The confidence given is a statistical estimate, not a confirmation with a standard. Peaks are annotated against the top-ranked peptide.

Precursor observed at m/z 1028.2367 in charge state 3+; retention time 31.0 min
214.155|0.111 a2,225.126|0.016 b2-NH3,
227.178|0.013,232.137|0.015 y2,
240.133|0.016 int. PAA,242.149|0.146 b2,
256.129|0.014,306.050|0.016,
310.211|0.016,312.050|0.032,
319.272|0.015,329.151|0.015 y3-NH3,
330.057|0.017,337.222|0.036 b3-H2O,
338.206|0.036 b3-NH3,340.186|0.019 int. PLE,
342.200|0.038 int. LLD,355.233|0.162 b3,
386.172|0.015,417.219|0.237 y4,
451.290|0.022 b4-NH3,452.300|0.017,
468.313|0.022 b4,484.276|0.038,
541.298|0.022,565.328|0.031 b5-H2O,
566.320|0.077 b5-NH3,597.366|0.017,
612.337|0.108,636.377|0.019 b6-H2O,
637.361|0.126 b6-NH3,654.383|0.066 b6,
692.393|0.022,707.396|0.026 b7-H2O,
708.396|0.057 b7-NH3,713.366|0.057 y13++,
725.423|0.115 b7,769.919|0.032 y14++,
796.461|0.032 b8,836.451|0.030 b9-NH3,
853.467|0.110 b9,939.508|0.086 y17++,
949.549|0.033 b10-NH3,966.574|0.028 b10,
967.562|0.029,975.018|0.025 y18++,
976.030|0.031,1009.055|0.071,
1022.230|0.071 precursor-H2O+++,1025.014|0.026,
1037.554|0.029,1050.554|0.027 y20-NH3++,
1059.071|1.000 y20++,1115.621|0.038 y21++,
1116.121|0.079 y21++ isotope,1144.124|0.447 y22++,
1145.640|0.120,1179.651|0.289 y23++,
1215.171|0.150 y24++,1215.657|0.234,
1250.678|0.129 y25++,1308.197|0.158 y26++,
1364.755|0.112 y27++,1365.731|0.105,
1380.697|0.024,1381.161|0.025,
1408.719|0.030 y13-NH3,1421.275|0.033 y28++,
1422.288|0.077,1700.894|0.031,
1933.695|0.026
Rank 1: QILLDAAAGLPAAPLEIPLTPSREIDANGR
Est. probability: 99%
Other possibilities: n/a
Mods: none; Chemical formula: C136H228N38O43; Error: +2.0 ppm; Share of listed intensity explained: 79%; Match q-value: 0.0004; Order not fixed by the main ion series: Q1-I2, P11-A12, P14-E16, P18-D26, A27-N28, G29-R30

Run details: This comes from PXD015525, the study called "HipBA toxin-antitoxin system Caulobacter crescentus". Biological source: Caulobacter vibrioides NA1000. The sample: strain: NA1000; material: cells; genotype: wild type; time: exponential phase; medium: PYE; extract: SCX fraction, IMAC phosphopeptide enrichment. The digestion used trypsin. The instrument was Q Exactive, and the fragmentation method was HCD.